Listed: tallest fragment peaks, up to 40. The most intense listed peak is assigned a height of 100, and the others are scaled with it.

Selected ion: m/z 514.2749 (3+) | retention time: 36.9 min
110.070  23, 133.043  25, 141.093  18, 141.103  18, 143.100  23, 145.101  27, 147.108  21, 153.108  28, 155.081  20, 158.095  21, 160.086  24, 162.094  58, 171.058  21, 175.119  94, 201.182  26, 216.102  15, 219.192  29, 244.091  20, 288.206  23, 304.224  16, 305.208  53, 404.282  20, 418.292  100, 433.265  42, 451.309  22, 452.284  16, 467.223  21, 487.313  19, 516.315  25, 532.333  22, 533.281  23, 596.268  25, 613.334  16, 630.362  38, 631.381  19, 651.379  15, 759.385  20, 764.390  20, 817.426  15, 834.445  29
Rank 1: [iTRAQ8plex]-LC[Carbamidomethyl]EGFNEVLR
Confidence in the match: 99%
Mods: an iTRAQ 8-plex tag on the N-terminus and carbamidomethylation on C2
Molecular formula: C60[13C]7H109N18[15N]O20S
Precursor error: +0.4 ppm
Intensity explained: 37%
Backbone bonds with an ion: 7 of 9
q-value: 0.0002
Neutral mass: 1539.803 Da
Ion assignments:
110.070  23 none, 133.043  25 imm C(cam), 141.093  18 none, 141.103  18 none, 143.100  23 none, 145.101  27 none, 147.108  21 none, 153.108  28 none, 155.081  20 none, 158.095  21 y1-NH3, 160.086  24 none, 162.094  58 none, 171.058  21 none, 175.119  94 y1, 201.182  26 none, 216.102  15 none, 219.192  29 none, 244.091  20 none, 288.206  23 y2, 304.224  16 none, 305.208  53 none, 404.282  20 none, 418.292  100 b1, 433.265  42 none, 451.309  22 none, 452.284  16 none, 467.223  21 none, 487.313  19 none, 516.315  25 y4, 532.333  22 none, 533.281  23 none, 596.268  25 none, 613.334  16 y5-NH3, 630.362  38 y5, 631.381  19 none, 651.379  15 none, 759.385  20 none, 764.390  20 b4, 817.426  15 y7-NH3, 834.445  29 y7

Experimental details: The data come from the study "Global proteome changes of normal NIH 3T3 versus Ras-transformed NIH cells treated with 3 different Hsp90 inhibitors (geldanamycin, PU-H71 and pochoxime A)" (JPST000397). The sample originates from Mus musculus. Sample details: material: cultured fibroblast cells; time: 24 h treatment; medium: DMEM with 10% fetal bovine serum; mixed in run: normal NIH-3T3 and Ras-transformed NIH-3T3 cells treated with vehicle (DMSO), geldanamycin, PU-H71 or pochoxime A. The proteins were cleaved with trypsin. Analysis was carried out on TripleTOF 5600.